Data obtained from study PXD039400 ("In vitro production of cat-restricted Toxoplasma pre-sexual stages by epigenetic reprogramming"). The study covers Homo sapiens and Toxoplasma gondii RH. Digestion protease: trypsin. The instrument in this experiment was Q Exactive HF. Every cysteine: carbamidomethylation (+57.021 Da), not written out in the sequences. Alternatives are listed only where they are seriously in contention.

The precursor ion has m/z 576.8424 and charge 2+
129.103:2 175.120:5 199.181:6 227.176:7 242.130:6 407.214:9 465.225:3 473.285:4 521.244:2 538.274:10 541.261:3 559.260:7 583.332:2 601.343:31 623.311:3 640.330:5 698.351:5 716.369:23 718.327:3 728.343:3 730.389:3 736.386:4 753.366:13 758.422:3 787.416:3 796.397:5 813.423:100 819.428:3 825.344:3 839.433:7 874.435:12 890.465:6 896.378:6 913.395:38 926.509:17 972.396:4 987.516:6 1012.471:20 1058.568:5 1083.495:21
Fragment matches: 175.12 -> y1 | 473.29 -> y4 | 601.34 -> y6 | 716.37 -> y7 | 813.42 -> y8 | 407.21 -> y8^2+ | 926.51 -> y9 | 227.18 -> b2 | 796.40 -> y8-17 | 199.18 -> a2
Matches:
* LLLPDGAVAQR (prob. 0.99)
Theoretical neutral mass: 1151.6663 Da | Error: +3.5 ppm | Backbone bonds with an ion: 6 of 10 | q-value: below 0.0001 | Taxon: Toxoplasma gondii | Precursor neutral mass: 1151.670 Da | Residues the ladder does not order: G6-A7, V8-Q10